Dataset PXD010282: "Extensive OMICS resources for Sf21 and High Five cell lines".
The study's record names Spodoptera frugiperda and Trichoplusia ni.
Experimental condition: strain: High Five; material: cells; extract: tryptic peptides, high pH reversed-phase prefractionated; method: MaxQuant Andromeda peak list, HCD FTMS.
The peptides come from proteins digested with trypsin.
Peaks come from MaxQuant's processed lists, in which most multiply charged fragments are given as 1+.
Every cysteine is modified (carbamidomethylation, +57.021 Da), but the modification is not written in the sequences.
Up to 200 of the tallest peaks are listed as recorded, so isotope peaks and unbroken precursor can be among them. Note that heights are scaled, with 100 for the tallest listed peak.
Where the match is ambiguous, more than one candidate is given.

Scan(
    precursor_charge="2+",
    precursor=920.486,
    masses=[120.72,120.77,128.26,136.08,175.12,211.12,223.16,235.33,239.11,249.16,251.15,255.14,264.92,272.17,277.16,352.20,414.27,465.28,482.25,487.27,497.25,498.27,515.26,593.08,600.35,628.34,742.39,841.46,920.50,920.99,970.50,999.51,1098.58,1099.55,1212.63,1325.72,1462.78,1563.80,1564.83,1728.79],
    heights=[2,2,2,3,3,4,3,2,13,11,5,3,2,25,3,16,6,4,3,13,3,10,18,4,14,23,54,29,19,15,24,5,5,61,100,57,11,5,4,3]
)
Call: YITHLLEEVPFPEPR
Match probability: 99%
Mods: none
Chemical formula: C87H130N20O24
Monoisotopic mass: 1838.9567 Da
Intensity explained: 89%
Backbone bonds with an ion: 11 of 14
Measured neutral mass: 1838.957 Da
Residues the ladder does not order: Y1-I2, P10-F11, P12-E13
Annotated peaks:
175.12	y1+ +R
272.17	y2+ +P
498.27	y4+ +PE
742.39	y6+ +PF
841.46	y7+ +V
970.50	y8+ +E
1099.55	y9+ +E
1212.63	y10+ +L
1325.72	y11+ +L
1462.78	y12+ +H
1563.80	y13+ +T
277.16	b2+ +YI
515.26	b4+ +TH
628.34	b5+ +L
999.51	b8+ +LEE
1098.58	b9+ +V
255.14	y2-NH3+
497.25	b4-H2O+
249.16	a2+
487.27	a4+
600.35	a5+
211.12	int. TH-CO
223.16	int. HL-CO
239.11	int. TH
251.15	int. HL
352.20	int. ITH
465.28	int. ITHL
136.08	imm(Y)